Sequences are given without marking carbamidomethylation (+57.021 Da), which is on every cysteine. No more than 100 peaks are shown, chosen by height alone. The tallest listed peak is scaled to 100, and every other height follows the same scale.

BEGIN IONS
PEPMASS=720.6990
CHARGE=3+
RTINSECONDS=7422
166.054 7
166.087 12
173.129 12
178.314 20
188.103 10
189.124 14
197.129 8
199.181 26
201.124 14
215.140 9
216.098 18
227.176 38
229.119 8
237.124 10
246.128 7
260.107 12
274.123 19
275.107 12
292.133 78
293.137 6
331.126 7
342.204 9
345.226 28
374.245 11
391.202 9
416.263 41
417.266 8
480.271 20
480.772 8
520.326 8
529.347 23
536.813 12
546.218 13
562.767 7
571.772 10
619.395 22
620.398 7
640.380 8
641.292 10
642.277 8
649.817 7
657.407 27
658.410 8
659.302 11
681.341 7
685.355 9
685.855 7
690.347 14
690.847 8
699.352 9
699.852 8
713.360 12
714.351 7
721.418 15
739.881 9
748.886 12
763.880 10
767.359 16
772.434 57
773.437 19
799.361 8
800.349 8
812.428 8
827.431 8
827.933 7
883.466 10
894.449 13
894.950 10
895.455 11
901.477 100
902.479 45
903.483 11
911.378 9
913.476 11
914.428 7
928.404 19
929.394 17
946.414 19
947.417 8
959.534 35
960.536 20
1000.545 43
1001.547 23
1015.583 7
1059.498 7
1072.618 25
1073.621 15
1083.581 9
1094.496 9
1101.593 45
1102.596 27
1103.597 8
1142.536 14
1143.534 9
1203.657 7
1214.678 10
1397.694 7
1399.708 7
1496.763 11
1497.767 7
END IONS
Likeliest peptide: NTDNTLGTEITVEDQLARGL [99%]
Elemental formula: C89H150N26O36
Monoisotopic mass: 2159.0706 Da
Explained intensity: 51%
Backbone bonds with an ion: 14 of 19
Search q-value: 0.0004
From protein: Non-selective voltage-gated ion channel VDAC1 (VDAC1, P21796)
Species: Homo sapiens
Precursor neutral mass: 2159.075 Da
Residues the ladder does not order: N1-T2, N4-T5, G7-E9, G19-L20
Matched peaks:
* 189.124 = y(2)
* 345.226 = y(3)
* 416.263 = y(4)
* 529.347 = y(5)
* 657.407 = y(6)
* 772.434 = y(7)
* 901.477 = y(8)
* 1000.545 = y(9)
* 1101.593 = y(10)
* 1214.678 = y(11)
* 216.098 = b(2)
* 331.126 = b(3)
* 546.218 = b(5)
* 659.302 = b(6)
* 946.414 = b(9)
* 1059.498 = b(10)
* 640.380 = y(6)-NH3
* 883.466 = y(8)-H2O
* 1083.581 = y(10)-H2O
* 641.292 = b(6)-H2O
* 642.277 = b(6)-NH3
* 799.361 = b(8)-H2O
* 800.349 = b(8)-NH3
* 928.404 = b(9)-H2O
* 929.394 = b(9)-NH3
* 1142.536 = b(11)-H2O
* 188.103 = a(2)
* 173.129 = TV-CO internal
* 197.129 = TL-H2O internal
* 201.124 = TV internal
* 215.140 = TL internal
* 229.119 = VE internal
* 417.266 = y(4) 13C
* 658.410 = y(6) 13C
* 773.437 = y(7) 13C
* 902.479 = y(8) 13C
* 903.483 = y(8) 13C2
* 947.417 = b(9) 13C
* 1001.547 = y(9) 13C
* 1102.596 = y(10) 13C
* 1103.597 = y(10) 13C2
* 1143.534 = b(11)-H2O 13C

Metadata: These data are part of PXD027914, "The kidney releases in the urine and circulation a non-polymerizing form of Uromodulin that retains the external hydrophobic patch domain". Species of origin: Homo sapiens. Sample details: method: Orbitrap Fusion Lumos, chymotrypsin digest, EThcD. Protein cleavage by chymotrypsin. Method used for fragmentation: HCD.